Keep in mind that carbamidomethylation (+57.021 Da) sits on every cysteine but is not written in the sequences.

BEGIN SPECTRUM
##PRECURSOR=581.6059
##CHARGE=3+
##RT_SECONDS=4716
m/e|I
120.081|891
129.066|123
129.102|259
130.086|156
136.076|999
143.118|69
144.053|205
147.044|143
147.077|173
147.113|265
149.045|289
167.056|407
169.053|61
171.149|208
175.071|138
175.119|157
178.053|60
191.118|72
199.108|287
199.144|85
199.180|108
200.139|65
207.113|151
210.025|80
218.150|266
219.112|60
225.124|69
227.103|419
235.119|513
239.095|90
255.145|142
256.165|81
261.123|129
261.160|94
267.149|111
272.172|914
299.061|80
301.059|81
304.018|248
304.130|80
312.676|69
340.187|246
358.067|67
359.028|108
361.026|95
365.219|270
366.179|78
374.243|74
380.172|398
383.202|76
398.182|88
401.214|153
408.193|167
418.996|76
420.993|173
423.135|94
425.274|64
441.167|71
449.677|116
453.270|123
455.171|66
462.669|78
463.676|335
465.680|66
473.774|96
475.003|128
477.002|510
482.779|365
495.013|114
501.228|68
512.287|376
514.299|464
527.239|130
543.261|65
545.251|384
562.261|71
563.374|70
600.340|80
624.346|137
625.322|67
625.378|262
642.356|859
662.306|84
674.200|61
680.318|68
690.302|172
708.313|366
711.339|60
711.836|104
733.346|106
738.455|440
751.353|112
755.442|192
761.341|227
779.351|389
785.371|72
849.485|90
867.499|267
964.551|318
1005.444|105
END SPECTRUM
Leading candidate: SSFADISNLLQIEPR + an iron(III) ion in place of three protons (+52.911 Da) (site open)
Est. probability: 0.90
Also possible: none in contention
Taxon: Homo sapiens
Precursor neutral mass: 1741.796 Da
Matched peaks: 175.119 = y(1); 272.172 = y(2); 401.214 = y(3); 514.299 = y(4); 642.356 = y(5); 755.442 = y(6); 711.339 = y(12)^2; 175.071 = b(2); 674.200 = b(6); 255.145 = y(2)-NH3; 383.202 = y(3)-H2O; 624.346 = y(5)-H2O; 312.676 = y(5)-H2O^2; 964.551 = y(8)-H2O; 482.779 = y(8)-H2O^2; 304.130 = b(3)-H2O; 147.077 = a(2); 340.187 = int IEP; 120.081 = immonium F

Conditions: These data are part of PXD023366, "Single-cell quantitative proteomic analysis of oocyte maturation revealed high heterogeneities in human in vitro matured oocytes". Derived from Homo sapiens. Experimental condition: material: oocyte (single cell); time: metaphase II; treatment: in vivo maturation. The digest was prepared with trypsin. Note that the data were acquired on Q Exactive HF with HCD fragmentation.